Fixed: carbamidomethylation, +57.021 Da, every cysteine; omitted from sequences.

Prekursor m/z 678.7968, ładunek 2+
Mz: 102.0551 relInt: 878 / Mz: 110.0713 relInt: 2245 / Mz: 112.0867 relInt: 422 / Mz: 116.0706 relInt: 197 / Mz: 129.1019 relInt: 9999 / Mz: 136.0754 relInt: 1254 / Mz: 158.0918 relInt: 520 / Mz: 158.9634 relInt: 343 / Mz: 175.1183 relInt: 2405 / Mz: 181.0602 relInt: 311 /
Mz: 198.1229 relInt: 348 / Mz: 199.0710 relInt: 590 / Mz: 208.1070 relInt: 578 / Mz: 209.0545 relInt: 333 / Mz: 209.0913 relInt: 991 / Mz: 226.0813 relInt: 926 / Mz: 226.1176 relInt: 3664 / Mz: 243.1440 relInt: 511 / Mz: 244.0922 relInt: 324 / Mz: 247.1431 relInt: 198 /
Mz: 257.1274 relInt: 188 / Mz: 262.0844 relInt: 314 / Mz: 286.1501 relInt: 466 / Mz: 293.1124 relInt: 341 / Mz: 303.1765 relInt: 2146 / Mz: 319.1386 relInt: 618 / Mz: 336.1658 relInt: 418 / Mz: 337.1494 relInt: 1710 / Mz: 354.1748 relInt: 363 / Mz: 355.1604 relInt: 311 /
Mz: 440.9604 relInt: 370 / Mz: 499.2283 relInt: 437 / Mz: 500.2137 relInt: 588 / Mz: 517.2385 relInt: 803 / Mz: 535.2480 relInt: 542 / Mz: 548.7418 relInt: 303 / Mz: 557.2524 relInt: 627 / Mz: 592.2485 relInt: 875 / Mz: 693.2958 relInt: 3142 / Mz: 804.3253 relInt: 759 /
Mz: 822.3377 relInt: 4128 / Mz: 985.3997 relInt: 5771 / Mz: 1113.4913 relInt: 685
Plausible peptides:
  ENKYETCEQR, 99%
Monoisotopic mass: 1355.5776 Da
Intensity explained: 54%
Bond coverage: 7 of 9
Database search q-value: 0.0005
Precursor neutral mass: 1355.579 Da
Peaks accounted for:
- 102.06: a1
- 112.09: imm. R-NH3
- 136.08: imm. Y
- 158.09: y1-NH3
- 175.12: y1
- 226.08: b2-H2O
- 243.14: int. NK
- 244.09: b2
- 262.08: int. TC
- 286.15: y2-NH3
- 293.11: int. YE
- 303.18: y2
- 354.17: b3-H2O
- 355.16: b3-NH3
- 517.24: b4-H2O
- 535.25: b4
- 548.74: y8-NH3 2+
- 557.25: y8 2+
- 592.25: y4
- 693.30: y5
- 804.33: y6-H2O
- 822.34: y6
- 985.40: y7
- 1113.49: y8

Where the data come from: This sample is of Rattus norvegicus origin. Sample details: method: nanoLC-MS/MS, data-dependent acquisition, label-free. Protein cleavage by trypsin.